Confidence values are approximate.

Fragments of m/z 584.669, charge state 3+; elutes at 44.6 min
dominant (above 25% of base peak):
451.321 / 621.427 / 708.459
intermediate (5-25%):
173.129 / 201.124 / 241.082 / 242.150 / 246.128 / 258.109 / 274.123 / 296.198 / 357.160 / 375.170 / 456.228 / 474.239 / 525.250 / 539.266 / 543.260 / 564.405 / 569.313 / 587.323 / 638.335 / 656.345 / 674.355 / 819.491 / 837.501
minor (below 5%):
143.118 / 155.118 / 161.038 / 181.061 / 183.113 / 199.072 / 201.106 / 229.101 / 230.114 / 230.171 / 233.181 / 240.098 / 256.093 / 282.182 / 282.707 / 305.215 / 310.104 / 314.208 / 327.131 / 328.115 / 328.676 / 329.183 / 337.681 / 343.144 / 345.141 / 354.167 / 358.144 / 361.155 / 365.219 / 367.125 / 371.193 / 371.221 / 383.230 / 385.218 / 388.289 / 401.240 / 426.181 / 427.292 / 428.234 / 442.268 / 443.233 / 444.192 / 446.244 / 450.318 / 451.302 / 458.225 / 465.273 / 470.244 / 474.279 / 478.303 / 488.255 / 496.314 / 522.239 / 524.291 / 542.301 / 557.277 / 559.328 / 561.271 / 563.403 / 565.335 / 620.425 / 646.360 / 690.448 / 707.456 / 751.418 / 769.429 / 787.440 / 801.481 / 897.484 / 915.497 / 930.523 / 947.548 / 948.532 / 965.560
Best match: C(+57.02)LTVLSLQESGLK(+304.21) (0.99)
Calculated monoisotopic mass: 1750.9824 Da | Share of listed intensity explained: 76% | Bonds covered: 11 of 12 | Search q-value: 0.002 | Source protein: Filamin-B (Flnb, Q80X90) | Protein positions: 2289-2301 | Precursor neutral mass: 1750.985 Da
Fragment assignments: {"451.321": "y1", "564.405": "y2", "282.707": "y2++", "621.427": "y3", "708.459": "y4", "837.501": "y5", "965.560": "y6", "274.123": "b2", "375.170": "b3", "474.239": "b4", "587.323": "b5", "674.355": "b6", "787.440": "b7", "915.497": "b8", "690.448": "y4-H2O", "819.491": "y5-H2O", "947.548": "y6-H2O", "948.532": "y6-NH3", "474.279": "y6-H2O++", "357.160": "b3-H2O", "456.228": "b4-H2O", "569.313": "b5-H2O", "656.345": "b6-H2O", "769.429": "b7-H2O", "897.484": "b8-H2O", "246.128": "a2", "446.244": "a4", "559.328": "a5", "646.360": "a6", "173.129": "int(TV-CO)", "183.113": "int(TV-H2O)", "201.124": "int(TV)", "230.114": "int(QE-CO)", "240.098": "int(QE-H2O)", "242.150": "int(LQ)", "258.109": "int(QE)", "296.198": "int(LTV-H2O)", "314.208": "int(LTV)", "327.131": "int(QES-H2O)", "329.183": "int(SLQ)", "345.141": "int(QES)", "371.193": "int(LQE)", "401.240": "int(TVLS)", "427.292": "int(LTVL)", "442.268": "int(LSLQ)", "458.225": "int(SLQE)", "305.215": "intact tag"}

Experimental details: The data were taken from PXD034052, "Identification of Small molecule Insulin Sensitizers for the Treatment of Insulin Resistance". The sample analysed here came from Mus musculus. Experimental condition: multiplex: pooled TMTpro-16plex channels of mixed experimental conditions. Digested with trypsin. Fragmentation was carried out by HCD, with Orbitrap Eclipse as the instrument.